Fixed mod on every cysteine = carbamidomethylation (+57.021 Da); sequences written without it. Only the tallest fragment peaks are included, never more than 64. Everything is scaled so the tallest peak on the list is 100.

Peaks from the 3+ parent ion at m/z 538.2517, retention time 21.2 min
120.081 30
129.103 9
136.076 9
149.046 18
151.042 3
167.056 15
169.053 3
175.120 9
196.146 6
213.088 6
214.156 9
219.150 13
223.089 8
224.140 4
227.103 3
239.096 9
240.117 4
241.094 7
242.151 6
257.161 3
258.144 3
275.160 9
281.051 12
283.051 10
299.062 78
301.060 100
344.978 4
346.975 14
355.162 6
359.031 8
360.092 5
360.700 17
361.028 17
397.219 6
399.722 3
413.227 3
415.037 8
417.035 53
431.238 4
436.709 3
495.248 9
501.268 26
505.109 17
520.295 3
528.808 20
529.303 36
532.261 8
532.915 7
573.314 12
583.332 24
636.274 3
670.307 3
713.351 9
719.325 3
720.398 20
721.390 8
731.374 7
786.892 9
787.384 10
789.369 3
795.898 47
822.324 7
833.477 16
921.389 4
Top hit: FVDHHTYPDPEQK [60%]
Neutral mass: 1611.733 Da
Fragment ions: 120.081 = imm F, 501.268 = y4+, 219.150 = a2+, 136.076 = imm Y, 129.103 = y1-H2O+, 713.351 = y6+, 719.325 = b6-H2O+, 257.161 = y2-H2O+, 258.144 = y2-NH3+

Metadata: The sample comes from Brucella abortus. Experimental condition: strain: 104-M; material: cells. The enzyme used for digestion was trypsin. Mass spectrometer: Q Exactive.